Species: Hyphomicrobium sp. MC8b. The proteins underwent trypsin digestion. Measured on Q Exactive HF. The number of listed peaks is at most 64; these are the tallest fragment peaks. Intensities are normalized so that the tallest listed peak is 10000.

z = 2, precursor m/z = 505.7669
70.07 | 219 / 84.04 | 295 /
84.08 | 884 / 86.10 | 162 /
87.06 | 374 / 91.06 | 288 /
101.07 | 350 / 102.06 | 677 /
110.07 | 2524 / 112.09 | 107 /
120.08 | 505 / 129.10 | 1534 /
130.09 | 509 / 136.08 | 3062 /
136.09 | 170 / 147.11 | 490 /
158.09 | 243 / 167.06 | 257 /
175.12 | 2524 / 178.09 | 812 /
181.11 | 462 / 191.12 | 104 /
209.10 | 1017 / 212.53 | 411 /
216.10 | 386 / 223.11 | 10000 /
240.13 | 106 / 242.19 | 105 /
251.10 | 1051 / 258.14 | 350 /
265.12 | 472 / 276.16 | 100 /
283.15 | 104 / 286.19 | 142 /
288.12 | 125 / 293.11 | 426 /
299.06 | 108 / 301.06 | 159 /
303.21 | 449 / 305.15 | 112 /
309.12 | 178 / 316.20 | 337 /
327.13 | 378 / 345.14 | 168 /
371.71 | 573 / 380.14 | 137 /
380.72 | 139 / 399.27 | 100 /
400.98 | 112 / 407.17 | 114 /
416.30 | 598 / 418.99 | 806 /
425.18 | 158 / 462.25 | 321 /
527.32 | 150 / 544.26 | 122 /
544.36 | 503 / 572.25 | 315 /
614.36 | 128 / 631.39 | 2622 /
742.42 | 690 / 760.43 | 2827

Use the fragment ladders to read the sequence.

Converting the precursor at m/z 505.7669 (2+) to neutral mass gives 1009.519 Da.

y ladder from the C-terminus, baseline water + proton = 19.018:
y1 175.12: +156.10 = R
y2 303.21: +128.09 = K
y3 416.30: +113.09 = L/I
y4 544.36: +128.06 = Q
y5 631.39: +87.03 = S
y6 760.43: +129.04 = E
Delta mass, final y ion to intact peptide (MH+): 250.10 = a gap that could be S + Y

The b-ion series, read from the N-terminus, with a start of 1.007 (one proton):
b2 251.10: +250.09 = a gap that could be S + Y
b3 380.14: +129.04 = E

Together the steps give [250.09]ESQLKR, with each open stretch written as its mass. I and L are not distinguished.

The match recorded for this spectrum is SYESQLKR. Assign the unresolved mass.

SY weighs 250.095, for the gap of 250.09.
Calculated mass 1009.519 Da; observed 1009.519 Da.

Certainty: near certain, 99%
Marked peaks: immonium E-H2O = 84.04, immonium K-NH3 = 84.08, immonium L/I = 86.10, immonium Q = 101.07, immonium E = 102.06, immonium R-NH3 = 112.09, immonium Y = 136.08, y1-NH3 = 158.09, y1 = 175.12, internal SQ = 216.10, a2 = 223.11, internal LK = 242.19, b2 = 251.10, internal YE-CO = 265.12, y2-NH3 = 286.19, internal YE = 293.11, y2 = 303.21, y5^2 = 316.20, internal ESQ-H2O = 327.13, internal ESQ = 345.14, y6-H2O^2 = 371.71, b3 = 380.14, y6^2 = 380.72, y3-NH3 = 399.27, y3 = 416.30, y7^2 = 462.25, y4-NH3 = 527.32, y4 = 544.36, y5-NH3 = 614.36, y5 = 631.39, y6-H2O = 742.42, y6 = 760.43